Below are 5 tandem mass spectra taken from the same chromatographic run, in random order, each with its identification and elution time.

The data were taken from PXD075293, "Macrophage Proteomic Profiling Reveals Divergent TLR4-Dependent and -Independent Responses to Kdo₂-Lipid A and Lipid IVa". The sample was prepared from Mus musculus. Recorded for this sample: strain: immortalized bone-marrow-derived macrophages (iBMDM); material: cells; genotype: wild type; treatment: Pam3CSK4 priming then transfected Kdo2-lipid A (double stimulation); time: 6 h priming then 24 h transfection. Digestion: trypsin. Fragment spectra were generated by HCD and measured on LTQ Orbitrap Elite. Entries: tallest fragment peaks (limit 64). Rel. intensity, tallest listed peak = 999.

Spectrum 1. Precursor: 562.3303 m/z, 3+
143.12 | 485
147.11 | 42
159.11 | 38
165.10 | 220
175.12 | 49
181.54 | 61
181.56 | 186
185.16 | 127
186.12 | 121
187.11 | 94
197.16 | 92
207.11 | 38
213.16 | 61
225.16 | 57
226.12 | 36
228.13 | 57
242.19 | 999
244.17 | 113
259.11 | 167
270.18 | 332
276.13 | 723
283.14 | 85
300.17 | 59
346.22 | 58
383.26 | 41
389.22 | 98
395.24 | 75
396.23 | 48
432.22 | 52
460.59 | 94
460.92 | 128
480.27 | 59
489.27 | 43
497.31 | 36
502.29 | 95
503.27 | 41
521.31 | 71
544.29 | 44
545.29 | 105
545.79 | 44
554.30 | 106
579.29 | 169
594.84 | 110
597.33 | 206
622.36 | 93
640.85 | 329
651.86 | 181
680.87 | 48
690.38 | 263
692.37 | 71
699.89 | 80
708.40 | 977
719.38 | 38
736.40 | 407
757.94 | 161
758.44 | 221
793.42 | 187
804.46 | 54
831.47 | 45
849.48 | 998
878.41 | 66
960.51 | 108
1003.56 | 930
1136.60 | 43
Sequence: (cam)-LVINGKPITIFQER 0.85
Peak labels: {"a1": 143.12, "y1": 175.12, "internal VI-28": 185.16, "internal GK": 186.12, "internal VI": 213.16, "internal IN": 228.13, "a2": 242.19, "b2": 270.18, "internal FQ": 276.13, "internal NGK": 300.17, "b3": 383.26, "internal IFQ": 389.22, "y3": 432.22, "b4": 497.31, "y8(2+)": 502.29, "y4": 579.29, "y10(2+)": 594.84, "y11(2+)": 651.86, "y5": 692.37, "y12-17(2+)": 699.89, "y12(2+)": 708.40, "y13(2+)": 757.94, "y13(2+) 13C": 758.44, "y6": 793.42, "y8": 1003.56}
Retention time: 86.5 min

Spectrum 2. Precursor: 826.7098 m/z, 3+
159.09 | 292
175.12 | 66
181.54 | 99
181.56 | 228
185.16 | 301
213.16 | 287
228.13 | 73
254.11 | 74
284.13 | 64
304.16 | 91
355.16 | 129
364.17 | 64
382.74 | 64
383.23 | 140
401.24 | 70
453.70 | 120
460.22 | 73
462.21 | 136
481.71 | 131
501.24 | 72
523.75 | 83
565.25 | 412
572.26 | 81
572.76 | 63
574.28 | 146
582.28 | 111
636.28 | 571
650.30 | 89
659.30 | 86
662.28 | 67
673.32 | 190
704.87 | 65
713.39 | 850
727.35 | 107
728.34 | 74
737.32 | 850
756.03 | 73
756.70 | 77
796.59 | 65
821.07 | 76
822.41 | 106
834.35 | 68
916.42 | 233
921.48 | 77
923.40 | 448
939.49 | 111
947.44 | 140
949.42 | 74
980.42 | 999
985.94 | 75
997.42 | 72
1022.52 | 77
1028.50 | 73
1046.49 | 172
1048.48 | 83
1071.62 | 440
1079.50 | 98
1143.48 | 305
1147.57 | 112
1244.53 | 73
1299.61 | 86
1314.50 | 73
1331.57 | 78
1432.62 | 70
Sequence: LVTSP(ox)C(cam)C(cam)IVTSTYGWTANM(ox)ER 0.90
Peak labels: {"imm W": 159.09, "y1": 175.12, "a2": 185.16, "b2": 213.16, "y2": 304.16, "b4-18": 383.23, "b4": 401.24, "y7-17(2+)": 453.70, "y7(2+)": 462.21, "y8-18(2+)": 481.71, "y4-64": 501.24, "y4": 565.25, "y5": 636.28, "y6-64": 673.32, "y6": 737.32, "b7": 834.35, "y8-64": 916.42, "y7": 923.40, "b8": 947.44, "y8": 980.42, "b9-18": 1028.50, "b9": 1046.49, "y9": 1143.48, "b10": 1147.57, "y10": 1244.53, "y11": 1331.57, "y12": 1432.62}
Retention time: 92.4 min

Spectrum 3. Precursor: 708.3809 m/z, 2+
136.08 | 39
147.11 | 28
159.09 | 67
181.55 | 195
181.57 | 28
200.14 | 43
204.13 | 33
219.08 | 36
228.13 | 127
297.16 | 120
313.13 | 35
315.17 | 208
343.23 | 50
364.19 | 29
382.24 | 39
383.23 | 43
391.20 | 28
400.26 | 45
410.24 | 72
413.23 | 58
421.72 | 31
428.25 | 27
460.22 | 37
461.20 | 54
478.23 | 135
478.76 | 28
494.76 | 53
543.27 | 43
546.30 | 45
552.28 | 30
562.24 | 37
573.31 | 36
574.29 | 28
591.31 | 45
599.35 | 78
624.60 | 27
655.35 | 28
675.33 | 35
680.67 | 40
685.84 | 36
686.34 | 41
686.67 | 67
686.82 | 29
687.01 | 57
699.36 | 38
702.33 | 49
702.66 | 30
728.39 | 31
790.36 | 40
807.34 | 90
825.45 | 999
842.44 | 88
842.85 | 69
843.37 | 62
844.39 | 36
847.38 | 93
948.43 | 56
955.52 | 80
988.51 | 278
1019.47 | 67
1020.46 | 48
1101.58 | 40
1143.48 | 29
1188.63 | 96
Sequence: INSLYPEGQAPVK 0.99
Peak labels: {"imm Y": 136.08, "y1": 147.11, "a2": 200.14, "b2": 228.13, "b3-18": 297.16, "b3": 315.17, "y3": 343.23, "internal SLY": 364.19, "a4": 400.26, "b4-18": 410.24, "y8(2+)": 413.23, "b4": 428.25, "internal NSLY": 478.23, "y9(2+)": 494.76, "b5-18": 573.31, "b5-17": 574.29, "b5": 591.31, "y6": 599.35, "y7": 728.39, "y8": 825.45, "y9": 988.51, "y10": 1101.58, "y11": 1188.63}
Retention time: 65.5 min

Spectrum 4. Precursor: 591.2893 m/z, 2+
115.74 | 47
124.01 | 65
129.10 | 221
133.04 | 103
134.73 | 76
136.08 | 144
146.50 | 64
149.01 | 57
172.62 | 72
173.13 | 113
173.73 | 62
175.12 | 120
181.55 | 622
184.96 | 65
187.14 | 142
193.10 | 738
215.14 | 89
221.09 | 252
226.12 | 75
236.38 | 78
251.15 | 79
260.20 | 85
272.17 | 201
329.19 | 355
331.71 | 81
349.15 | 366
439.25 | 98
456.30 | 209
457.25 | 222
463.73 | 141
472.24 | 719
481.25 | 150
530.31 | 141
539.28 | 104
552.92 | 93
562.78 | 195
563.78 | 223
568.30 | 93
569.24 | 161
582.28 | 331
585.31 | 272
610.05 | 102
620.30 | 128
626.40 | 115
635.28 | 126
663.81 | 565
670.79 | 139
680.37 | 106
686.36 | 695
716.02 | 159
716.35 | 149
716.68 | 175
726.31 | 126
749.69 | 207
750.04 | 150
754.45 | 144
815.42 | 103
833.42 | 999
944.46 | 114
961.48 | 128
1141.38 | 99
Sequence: GYQFTQQGPR 0.99
Peak labels: {"imm Y": 136.08, "y1": 175.12, "a2": 193.10, "b2": 221.09, "y2": 272.17, "y3": 329.19, "b3": 349.15, "y4": 457.25, "y8-18(2+)": 472.24, "y8(2+)": 481.25, "y9(2+)": 562.78, "precursor-18(2+)": 582.28, "y5": 585.31, "y6": 686.36, "y7-18": 815.42, "y7": 833.42, "y8-17": 944.46, "y8": 961.48}
Retention time: 53.6 min

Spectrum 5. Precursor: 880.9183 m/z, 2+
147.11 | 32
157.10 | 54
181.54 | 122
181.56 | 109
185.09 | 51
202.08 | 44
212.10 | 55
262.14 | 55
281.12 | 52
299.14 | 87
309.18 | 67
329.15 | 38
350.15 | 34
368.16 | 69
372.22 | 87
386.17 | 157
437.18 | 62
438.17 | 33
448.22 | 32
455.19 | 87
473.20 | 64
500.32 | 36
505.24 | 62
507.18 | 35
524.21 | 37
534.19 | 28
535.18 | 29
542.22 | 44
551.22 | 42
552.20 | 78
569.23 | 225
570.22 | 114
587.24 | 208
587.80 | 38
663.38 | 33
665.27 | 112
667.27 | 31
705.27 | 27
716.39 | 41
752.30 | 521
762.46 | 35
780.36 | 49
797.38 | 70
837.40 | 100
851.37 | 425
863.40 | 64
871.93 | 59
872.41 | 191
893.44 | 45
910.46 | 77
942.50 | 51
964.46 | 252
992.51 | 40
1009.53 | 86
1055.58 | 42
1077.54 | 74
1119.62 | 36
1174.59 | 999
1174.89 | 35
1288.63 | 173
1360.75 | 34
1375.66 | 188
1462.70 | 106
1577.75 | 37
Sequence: SPNSSNPIIVSC(cam)GWDK 0.99
Peak labels: {"y1": 147.11, "a2": 157.10, "b2": 185.09, "internal NS": 202.08, "internal PN": 212.10, "y2": 262.14, "b3-18": 281.12, "b3": 299.14, "b4-18": 368.16, "b4": 386.17, "y3": 448.22, "b5-18": 455.19, "b5": 473.20, "y4": 505.24, "b6-18": 569.23, "b6": 587.24, "y10(2+)": 587.80, "y5": 665.27, "b7-17": 667.27, "y6": 752.30, "b8-17": 780.36, "b8": 797.38, "y15(2+)": 837.40, "y7": 851.37, "precursor-17(2+)": 872.41, "b9-17": 893.44, "b9": 910.46, "y8": 964.46, "b10-17": 992.51, "b10": 1009.53, "y9": 1077.54, "y10": 1174.59, "y11": 1288.63, "y12": 1375.66, "y13": 1462.70}
Retention time: 79.6 min